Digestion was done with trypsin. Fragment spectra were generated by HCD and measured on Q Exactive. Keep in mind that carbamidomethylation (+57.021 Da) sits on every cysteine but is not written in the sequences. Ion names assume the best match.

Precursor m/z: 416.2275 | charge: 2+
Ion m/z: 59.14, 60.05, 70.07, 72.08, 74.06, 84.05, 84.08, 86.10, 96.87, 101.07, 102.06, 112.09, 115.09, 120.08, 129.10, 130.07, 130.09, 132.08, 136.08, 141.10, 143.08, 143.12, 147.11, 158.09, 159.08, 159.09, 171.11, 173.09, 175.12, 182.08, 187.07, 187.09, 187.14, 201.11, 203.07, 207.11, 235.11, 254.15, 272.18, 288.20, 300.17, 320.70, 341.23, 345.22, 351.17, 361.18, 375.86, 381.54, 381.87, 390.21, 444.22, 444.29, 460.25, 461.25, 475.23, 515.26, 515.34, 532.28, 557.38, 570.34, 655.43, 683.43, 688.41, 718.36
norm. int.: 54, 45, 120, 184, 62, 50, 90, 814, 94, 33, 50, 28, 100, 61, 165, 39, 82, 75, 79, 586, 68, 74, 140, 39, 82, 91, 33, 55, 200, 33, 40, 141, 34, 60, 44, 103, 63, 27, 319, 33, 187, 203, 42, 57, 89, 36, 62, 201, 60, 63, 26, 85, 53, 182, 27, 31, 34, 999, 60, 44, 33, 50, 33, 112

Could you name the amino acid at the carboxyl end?
Arginine, R.

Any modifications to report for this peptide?
The answer is no.

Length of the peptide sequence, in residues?
Its length is 7 residues.

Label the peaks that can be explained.
- y1 +R, 175.12
- y3 +SQ, 390.21
- y4 +A, 461.25
- y5 +A, 532.28
- y6 +W, 718.36
- b2 +LW, 300.17
- y1-17, 158.09
- y4-17, 444.22
- y5-17, 515.26
- y6-17^2, 351.17
- a2, 272.18
- int AA-28, 115.09
- int AA, 143.08
- int AS, 159.08
- Imm-S, 60.05
- Imm-Q-17, 84.05
- Imm-L/I, 86.10
- Imm-Q, 101.07
- Imm-R-17, 112.09
- Imm-W, 159.09

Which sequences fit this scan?
LWAASQR
Conf.: high

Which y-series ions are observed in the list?
y1, y3, y4, y5 and y6.

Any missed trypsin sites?
Zero.